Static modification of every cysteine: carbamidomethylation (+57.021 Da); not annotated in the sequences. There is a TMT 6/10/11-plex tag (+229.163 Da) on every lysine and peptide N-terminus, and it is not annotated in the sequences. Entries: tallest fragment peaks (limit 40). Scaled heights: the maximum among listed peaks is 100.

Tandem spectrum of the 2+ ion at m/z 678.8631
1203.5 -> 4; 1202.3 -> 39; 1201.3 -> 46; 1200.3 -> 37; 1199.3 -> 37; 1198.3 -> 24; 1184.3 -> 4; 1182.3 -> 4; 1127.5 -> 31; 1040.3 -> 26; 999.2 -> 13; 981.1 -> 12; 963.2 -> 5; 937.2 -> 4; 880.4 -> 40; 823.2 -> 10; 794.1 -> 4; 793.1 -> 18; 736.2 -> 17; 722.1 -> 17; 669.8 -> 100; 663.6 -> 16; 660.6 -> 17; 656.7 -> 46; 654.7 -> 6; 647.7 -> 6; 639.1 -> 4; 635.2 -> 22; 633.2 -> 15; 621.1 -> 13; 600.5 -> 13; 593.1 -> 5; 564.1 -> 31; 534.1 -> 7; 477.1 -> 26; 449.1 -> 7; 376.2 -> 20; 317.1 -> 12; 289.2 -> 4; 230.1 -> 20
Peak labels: 289.2: a1, 317.1: b1, 376.2: y1, 449.1: a2, 477.1: y2 or b2, 534.1: b3, 564.1: y3, 593.1: a4, 621.1: b4, 635.2: y4, 669.8: precursor-H2O^2+, 722.1: b5, 736.2: y5, 793.1: b6, 794.1: b6 iso1, 823.2: y6, 880.4: y7, 963.2: b8-H2O, 981.1: b8, 1040.3: y8
Shortlist:
* SCGSTASTK, 0.99
Molecular formula: C49[13C]8H99N13[15N]2O20S
Mass error: -0.3 ppm
Matched intensity: 50%
Cleavages seen: 7 of 8
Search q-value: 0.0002
Observed mass: 1355.712 Da
Order not shown by the fragments: S7-T8

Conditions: The biological material was derived from Mus musculus. Peptides were produced with trypsin as the protease. Dissociation method: CID. MS2 resolution: low (0.5 m/z tolerance).